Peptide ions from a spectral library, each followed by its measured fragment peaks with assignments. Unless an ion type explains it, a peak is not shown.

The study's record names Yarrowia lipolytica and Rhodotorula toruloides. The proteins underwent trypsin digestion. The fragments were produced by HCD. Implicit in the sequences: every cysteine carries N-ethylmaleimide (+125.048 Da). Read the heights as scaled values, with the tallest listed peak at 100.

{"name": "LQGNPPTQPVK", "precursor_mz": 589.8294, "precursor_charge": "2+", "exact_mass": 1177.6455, "masses": [130.086, 147.112, 186.086, 225.123, 242.149, 299.170, 300.128, 343.233, 383.725, 385.221, 396.185, 413.213, 424.217, 524.283, 581.313, 669.392, 766.445, 880.488, 937.508, 1048.534], "heights": [2, 6, 3, 12, 36, 7, 3, 16, 12, 4, 3, 12, 6, 8, 3, 12, 100, 9, 72, 4], "ion": ["y1-NH3", "y1", "QG internal", "b2-NH3", "b2", "b3", "QGN internal", "y3", "y7²⁺", "a4", "b4-NH3", "b4", "PPTQ internal", "y10-H2O²⁺", "p-NH3²⁺", "y6", "y7", "y8", "y9", "y10-NH3"]}
ID confidence: secure, 99%

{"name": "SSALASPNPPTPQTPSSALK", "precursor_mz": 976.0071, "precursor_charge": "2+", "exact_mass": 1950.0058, "masses": [212.103, 228.097, 246.107, 272.159, 299.136, 359.193, 412.220, 430.226, 499.253, 517.261, 602.349, 612.334, 703.395, 717.883, 728.352, 761.400, 928.508, 1126.602, 1223.657, 1337.706, 1434.754, 1521.781], "heights": [9, 10, 7, 3, 6, 6, 4, 4, 12, 14, 20, 76, 6, 29, 7, 11, 35, 20, 100, 7, 65, 18], "ion": ["PN internal", "b3-H2O", "b3", "SAL internal", "SPN internal", "b4", "b5-H2O", "b5", "b6-H2O", "b6", "y6", "y12²⁺", "y7", "y14²⁺", "b8", "y15²⁺", "y9", "y11", "y12", "y13", "y14", "y15"]}
ID confidence: secure, 99%

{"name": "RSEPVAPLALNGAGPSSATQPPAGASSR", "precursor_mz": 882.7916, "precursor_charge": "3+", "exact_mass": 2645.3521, "masses": [175.118, 323.169, 371.695, 373.183, 461.261, 548.276, 569.308, 603.335, 640.339, 645.331, 742.384, 850.477, 870.442, 921.518, 971.489, 1034.599, 1042.523, 1129.561, 1148.642, 1205.652, 1248.705, 1276.703, 1313.648, 1333.722, 1370.663, 1904.983], "heights": [3, 7, 31, 5, 4, 5, 9, 20, 26, 13, 100, 8, 11, 18, 21, 14, 11, 7, 12, 6, 6, 24, 17, 24, 14, 10], "ion": ["y1", "y7²⁺", "y8²⁺", "b3", "b9²⁺", "y6", "b5", "b12²⁺", "b6", "y7", "y8", "b8", "y9", "b9", "y10", "b10", "y11", "y12", "b11", "b12", "a13", "b13", "y14", "b14", "y15", "b20"]}
ID confidence: secure, 99%